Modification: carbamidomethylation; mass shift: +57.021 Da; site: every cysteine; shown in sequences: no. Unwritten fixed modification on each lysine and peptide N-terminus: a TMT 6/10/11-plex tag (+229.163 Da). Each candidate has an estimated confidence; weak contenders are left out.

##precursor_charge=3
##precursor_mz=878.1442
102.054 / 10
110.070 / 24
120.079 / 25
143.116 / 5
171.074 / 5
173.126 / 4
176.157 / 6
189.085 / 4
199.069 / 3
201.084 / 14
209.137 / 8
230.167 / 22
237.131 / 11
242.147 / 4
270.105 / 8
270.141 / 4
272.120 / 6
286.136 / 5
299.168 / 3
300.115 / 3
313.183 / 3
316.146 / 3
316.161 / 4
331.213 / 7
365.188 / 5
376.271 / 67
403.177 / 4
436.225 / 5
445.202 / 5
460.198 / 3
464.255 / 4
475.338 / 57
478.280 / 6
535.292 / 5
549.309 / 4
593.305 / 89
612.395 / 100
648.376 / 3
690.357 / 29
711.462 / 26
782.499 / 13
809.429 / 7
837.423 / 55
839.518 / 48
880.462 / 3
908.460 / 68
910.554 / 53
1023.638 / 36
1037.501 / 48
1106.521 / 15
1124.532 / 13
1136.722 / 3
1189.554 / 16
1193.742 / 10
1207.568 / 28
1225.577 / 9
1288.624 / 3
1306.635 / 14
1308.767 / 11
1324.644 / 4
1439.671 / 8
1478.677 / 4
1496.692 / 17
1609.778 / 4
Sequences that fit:
1) TFDPFAESTVDGIIAGAVHVK (99%)
Modifications: only the fixed ones | Chemical formula: C115[13C]8H192N26[15N]2O35 | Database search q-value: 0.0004 | Source protein: Phosphoinositide phospholipase C (NEMVEDRAFT_v1g174, A7RXP6) | Protein positions: 571-591 | Organism: Nematostella vectensis | Measured neutral mass: 2631.411 Da
What each peak is:
y3	612.395
b3	593.305
b6	908.460
y1	376.271
y2	475.338
b5	837.423
y7	910.554
y6	839.518
b7	1037.501
y8	1023.638
b4	690.357
b9-H2O	1207.568
y4	711.462
imm(F)	120.079
imm(H)	110.070
tag ion	230.167
b12	1496.692
b8-H2O	1106.521
b10-H2O	1306.635
AE internal	201.084
y5	782.499
b8	1124.532
y11	1308.767
VH internal	237.131
imm(E)	102.054
y10	1193.742
b9	1225.577
VH-CO internal	209.137
b11	1439.671
a5	809.429
b1	331.213
b2	478.280
VDG internal	272.120
PFAE internal	445.202
GAVH internal	365.188
ST-H2O internal	171.074
DGI internal	286.136
STVD internal	403.177
ST internal	189.085
IAG internal	242.147
b13	1609.778
b10	1324.644
b12-H2O	1478.677
PFA internal	316.161
TVD internal	316.146
a6	880.462
AGAV internal	299.168
IAGA internal	313.183
y9	1136.722

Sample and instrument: The material is from Nematostella vectensis. Recorded for this sample: material: decellularized mesoglea (extracellular matrix). Digestion of the proteins employed trypsin. Acquisition instrument: Q Exactive.